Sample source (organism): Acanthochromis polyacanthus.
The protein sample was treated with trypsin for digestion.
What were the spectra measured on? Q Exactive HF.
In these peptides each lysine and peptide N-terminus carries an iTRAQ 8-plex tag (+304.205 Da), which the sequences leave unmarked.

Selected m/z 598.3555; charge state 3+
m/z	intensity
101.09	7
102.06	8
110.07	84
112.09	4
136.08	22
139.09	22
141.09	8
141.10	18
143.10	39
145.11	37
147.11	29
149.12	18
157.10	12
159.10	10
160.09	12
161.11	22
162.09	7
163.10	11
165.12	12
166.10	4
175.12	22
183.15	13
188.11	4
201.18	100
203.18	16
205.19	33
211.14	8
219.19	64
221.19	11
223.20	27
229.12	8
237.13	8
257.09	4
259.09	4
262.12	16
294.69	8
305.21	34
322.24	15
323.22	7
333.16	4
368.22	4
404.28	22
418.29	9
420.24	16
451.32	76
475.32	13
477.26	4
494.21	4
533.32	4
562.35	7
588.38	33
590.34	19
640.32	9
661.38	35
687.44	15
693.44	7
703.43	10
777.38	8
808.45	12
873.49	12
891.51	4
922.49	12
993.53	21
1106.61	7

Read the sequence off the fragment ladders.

Precursor neutral mass is 1792.045 Da (m/z 598.3555, charge state 3+).

Beginning at water plus a proton (19.018), read the y ions from the C-terminus:
y1 451.32: +432.30 = K(+304.21)
y2 588.38: +137.06 = H
y3 687.44: +99.06 = V
Subtract the last y ion from the whole peptide (MH+): 1105.61 = a stretch of undetermined residues

Take a proton (1.007) as the start and read the b series from the N-terminus:
b1 420.24: +419.23 = D with the terminal +304.21
b2 477.26: +57.02 = G
b3 590.34: +113.08 = L/I
b4 661.38: +71.04 = A
b5 808.45: +147.07 = F
b6 922.49: +114.04 = N
b7 993.53: +71.04 = A
b8 1106.61: +113.08 = L/I
Last b ion to MH+ minus water: 668.43 = a stretch of undetermined residues

Match: DGLAFNAIVHK, calculated mass 1792.046 Da. The mass differences alone cannot distinguish L from I.

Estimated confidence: 99%
Interpreted peaks:
y1	451.32
y2	588.38
y2^2	294.69
y3	687.44
b1	420.24
b2	477.26
b3	590.34
b4	661.38
b5	808.45
b6	922.49
b7	993.53
b8	1106.61
a3	562.35
int AFN	333.16
imm(H)	110.07
whole tag	305.21